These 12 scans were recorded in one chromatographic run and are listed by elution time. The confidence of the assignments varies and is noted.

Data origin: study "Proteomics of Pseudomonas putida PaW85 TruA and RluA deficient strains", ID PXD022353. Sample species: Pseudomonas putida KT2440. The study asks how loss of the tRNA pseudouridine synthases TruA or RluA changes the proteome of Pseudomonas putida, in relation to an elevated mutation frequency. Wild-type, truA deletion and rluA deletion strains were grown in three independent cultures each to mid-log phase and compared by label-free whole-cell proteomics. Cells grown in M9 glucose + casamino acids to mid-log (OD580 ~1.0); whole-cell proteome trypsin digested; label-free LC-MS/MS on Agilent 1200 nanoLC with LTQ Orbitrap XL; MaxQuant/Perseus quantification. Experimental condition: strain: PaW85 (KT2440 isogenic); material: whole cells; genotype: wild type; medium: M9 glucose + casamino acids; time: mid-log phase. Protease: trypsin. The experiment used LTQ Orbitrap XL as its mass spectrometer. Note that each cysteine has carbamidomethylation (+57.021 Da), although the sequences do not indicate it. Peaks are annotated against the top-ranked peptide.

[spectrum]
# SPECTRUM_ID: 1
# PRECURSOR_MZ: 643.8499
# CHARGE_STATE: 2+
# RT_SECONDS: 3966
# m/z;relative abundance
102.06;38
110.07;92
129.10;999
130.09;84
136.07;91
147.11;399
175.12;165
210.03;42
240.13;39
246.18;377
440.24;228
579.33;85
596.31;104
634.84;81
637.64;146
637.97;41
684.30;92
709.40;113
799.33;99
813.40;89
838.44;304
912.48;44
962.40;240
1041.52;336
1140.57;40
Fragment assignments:
ion	m/z
y1 +K	147.11
y2 +V	246.18
y10++	579.33
b7	813.40
b8 +V	912.48
b9 +E	1041.52
y1-H2O	129.10
y1-NH3	130.09
a1	102.06
p-H2O++	634.84
ID: EVREEVAVEVK
Conf.: good, 95%
Monoisotopic mass: 1285.6878 Da | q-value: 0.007 | Protein's organism: Pseudomonas putida

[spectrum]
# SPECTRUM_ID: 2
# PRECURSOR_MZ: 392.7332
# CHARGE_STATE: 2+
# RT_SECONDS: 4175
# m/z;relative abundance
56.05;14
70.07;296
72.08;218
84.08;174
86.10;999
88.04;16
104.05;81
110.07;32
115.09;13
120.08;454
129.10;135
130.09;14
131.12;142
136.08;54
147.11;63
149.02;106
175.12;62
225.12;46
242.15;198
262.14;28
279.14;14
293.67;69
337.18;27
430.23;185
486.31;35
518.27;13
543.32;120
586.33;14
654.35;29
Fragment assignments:
ion	m/z
y1 +K	147.11
y2 +D	262.14
y4 +PA	430.23
y5 +L	543.32
b2 +LQ	242.15
y1-H2O	129.10
y1-NH3	130.09
y6-NH3	654.35
b2-NH3	225.12
imm P	70.07
imm K-NH3	84.08
imm L/I	86.10
imm D	88.04
ID: LQLPADK
Conf.: fair, 80%

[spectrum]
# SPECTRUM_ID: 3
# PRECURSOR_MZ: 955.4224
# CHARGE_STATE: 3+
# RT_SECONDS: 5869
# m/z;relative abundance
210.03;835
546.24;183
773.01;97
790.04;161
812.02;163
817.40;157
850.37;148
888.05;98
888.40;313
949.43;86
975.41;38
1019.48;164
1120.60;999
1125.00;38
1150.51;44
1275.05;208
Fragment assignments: -
ID: no confident match

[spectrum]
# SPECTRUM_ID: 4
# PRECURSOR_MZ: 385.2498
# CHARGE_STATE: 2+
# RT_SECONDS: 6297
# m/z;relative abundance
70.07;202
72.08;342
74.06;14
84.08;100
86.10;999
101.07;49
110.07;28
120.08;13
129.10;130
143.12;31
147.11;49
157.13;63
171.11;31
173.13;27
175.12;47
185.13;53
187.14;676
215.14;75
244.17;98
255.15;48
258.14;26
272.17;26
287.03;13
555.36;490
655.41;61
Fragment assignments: -
ID: none found

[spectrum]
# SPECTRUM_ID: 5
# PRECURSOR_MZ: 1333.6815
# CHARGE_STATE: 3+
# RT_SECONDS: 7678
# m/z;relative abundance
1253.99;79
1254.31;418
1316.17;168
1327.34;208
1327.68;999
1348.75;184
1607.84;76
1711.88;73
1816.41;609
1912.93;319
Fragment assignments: -
ID: no reliable match

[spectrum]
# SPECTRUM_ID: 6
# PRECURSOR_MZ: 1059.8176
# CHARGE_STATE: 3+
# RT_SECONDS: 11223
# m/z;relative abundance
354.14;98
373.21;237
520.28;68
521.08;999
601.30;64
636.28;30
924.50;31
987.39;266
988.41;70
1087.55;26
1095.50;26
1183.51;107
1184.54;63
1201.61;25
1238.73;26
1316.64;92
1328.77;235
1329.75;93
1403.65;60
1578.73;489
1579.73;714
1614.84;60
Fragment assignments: -
ID: no reliable match

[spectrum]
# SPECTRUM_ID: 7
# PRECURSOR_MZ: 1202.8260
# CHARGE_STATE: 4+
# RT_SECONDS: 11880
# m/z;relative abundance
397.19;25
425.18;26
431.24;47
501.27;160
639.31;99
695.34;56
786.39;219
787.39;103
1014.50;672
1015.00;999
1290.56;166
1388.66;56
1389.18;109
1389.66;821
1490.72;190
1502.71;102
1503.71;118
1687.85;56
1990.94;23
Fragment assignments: -
ID: no peptide assigned

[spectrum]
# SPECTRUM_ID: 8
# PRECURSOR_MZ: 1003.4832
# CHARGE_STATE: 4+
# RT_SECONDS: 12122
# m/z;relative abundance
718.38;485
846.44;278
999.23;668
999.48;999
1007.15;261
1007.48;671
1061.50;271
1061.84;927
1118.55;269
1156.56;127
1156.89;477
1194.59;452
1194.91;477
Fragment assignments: -
ID: none found

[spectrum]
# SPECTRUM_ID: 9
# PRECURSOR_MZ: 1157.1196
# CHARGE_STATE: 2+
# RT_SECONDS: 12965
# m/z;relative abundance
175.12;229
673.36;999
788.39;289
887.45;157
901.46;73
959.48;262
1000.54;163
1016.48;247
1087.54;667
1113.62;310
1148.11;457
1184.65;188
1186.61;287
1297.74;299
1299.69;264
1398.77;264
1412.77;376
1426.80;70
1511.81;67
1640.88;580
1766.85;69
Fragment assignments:
ion	m/z
y1 +R	175.12
y7	788.39
y8 +V	887.45
y9 +L	1000.54
y10 +L	1113.62
y11 +A	1184.65
y12 +L	1297.74
y13 +D	1412.77
b7	673.36
b9 +EV	901.46
b10 +D	1016.48
b14	1426.80
b16 +VD	1640.88
a14	1398.77
p-H2O++	1148.11
ID: KVGTTGEEVDLALLVDGLQAER
Conf.: tentative, 55%
Alternatives: KVGTTGEDIDLALLVDGLQAER, speculative, 35%

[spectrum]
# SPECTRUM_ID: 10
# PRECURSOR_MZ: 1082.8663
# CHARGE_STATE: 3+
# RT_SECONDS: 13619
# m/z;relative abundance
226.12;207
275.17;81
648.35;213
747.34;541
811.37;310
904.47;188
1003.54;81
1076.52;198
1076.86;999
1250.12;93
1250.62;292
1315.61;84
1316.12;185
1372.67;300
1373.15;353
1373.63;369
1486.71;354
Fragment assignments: -
ID: no confident match

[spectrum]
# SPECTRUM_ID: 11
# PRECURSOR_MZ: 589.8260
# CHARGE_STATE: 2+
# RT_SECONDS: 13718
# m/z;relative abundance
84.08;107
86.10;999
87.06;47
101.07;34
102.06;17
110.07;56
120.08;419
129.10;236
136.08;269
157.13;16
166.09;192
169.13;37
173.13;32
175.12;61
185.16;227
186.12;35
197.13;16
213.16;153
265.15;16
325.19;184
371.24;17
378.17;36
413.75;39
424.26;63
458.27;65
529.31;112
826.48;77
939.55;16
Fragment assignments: -
ID: none found

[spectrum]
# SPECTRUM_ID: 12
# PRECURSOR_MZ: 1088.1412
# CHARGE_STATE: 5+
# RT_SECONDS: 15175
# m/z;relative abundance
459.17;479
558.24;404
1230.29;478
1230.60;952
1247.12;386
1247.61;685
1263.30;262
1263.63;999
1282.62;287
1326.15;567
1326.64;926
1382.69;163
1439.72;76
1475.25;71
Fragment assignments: -
ID: none found